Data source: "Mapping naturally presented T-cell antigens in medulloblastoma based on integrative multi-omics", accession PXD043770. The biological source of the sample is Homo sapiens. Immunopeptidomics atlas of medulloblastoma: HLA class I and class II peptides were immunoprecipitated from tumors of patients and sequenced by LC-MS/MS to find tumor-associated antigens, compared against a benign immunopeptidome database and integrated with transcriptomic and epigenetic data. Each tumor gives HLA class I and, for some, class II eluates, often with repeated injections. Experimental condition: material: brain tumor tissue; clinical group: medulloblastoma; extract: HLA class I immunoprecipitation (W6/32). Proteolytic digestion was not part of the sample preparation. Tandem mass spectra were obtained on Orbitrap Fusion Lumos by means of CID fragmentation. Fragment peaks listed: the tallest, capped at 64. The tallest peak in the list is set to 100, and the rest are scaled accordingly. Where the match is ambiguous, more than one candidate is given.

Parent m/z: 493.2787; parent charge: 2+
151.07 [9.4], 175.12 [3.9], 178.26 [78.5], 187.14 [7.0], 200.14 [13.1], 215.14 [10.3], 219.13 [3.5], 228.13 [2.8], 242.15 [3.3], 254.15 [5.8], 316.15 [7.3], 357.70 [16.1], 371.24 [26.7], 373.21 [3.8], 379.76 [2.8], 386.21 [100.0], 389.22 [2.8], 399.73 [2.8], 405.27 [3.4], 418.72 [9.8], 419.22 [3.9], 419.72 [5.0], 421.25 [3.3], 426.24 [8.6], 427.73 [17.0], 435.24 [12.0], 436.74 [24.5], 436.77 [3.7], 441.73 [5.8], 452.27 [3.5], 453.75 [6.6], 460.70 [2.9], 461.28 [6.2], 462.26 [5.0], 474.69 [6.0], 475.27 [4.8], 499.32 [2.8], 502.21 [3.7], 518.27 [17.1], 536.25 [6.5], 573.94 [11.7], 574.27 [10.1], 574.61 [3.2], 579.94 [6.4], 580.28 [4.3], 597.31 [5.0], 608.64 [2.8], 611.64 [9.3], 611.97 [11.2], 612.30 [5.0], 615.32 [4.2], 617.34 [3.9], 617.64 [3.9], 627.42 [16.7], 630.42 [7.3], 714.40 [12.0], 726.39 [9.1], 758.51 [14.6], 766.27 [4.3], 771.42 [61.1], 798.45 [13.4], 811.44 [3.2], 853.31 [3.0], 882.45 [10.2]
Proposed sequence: LTGPVM(+15.99)PVR (prob. 0.99)
Modified residues: oxidation on M6
Chemical formula: C43H76N12O12S
Theoretical neutral mass: 984.5426 Da
Error: +0.2 ppm
Explained intensity: 46%
Bonds covered: 7 of 8
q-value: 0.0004
Protein: Large ribosomal subunit protein eL13 (RPL13, P26373)
Residues: 150-158
Precursor neutral mass: 984.543 Da
Residues the ladder does not order: P7-V8
Fragment matches:
- y7++, 386.21
- y7, 771.42
- y3, 371.24
- y8++, 436.74
- y4, 518.27
- y8-H2O++, 427.73
- y6++, 357.70
- y6, 714.40
- b2, 215.14
- a2, 187.14
- prec-CH4SO++, 461.28
- b3-H2O, 254.15
- b6-H2O, 597.31
- b6, 615.32
- y5, 617.34
- y1, 175.12
- b8, 811.44